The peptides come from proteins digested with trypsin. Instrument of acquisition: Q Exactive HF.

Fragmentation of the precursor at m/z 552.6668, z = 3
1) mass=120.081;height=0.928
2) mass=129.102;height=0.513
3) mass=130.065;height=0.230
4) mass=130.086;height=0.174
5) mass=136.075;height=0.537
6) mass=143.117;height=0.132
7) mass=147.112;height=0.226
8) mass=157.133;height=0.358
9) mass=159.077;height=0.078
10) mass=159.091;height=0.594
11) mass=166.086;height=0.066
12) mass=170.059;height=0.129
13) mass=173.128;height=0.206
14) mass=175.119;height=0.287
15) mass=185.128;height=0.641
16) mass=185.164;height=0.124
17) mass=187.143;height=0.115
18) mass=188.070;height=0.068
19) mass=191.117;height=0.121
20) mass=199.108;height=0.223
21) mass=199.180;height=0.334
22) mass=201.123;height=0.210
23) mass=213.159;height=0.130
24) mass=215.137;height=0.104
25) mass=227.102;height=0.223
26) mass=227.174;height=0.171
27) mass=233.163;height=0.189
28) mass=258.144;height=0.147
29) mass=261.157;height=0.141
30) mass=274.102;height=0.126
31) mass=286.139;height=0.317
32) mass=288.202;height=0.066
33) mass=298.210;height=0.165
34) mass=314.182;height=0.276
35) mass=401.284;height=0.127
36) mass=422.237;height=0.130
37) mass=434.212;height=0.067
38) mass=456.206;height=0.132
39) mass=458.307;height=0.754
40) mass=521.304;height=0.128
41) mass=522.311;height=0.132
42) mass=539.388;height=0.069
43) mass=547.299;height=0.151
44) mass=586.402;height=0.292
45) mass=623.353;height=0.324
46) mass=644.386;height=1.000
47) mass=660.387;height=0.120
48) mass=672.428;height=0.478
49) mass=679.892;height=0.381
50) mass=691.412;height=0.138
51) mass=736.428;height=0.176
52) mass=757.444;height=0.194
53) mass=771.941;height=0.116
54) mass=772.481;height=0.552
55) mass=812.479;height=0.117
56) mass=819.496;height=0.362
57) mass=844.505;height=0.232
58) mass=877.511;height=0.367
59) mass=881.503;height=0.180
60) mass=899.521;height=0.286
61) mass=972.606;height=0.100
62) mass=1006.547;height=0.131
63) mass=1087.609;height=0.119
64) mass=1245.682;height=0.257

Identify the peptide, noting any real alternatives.
- KIAILSADSIWGILR | 0.99

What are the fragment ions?
175.119 y1, 288.202 y2, 401.284 y3, 458.307 y4, 644.386 y5, 844.505 y7, 539.388 b5, 812.479 b8, 899.521 b9, 314.182 y5-NH3(2+), 881.503 b9-H2O, 274.102 int(SAD), 298.210 int(IAI), 159.091 imm(W)

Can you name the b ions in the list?
b5, b8 and b9.

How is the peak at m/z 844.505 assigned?
Ion y7 is the peak at m/z 844.505: the last 7 residues (SIWGILR), charge 1+.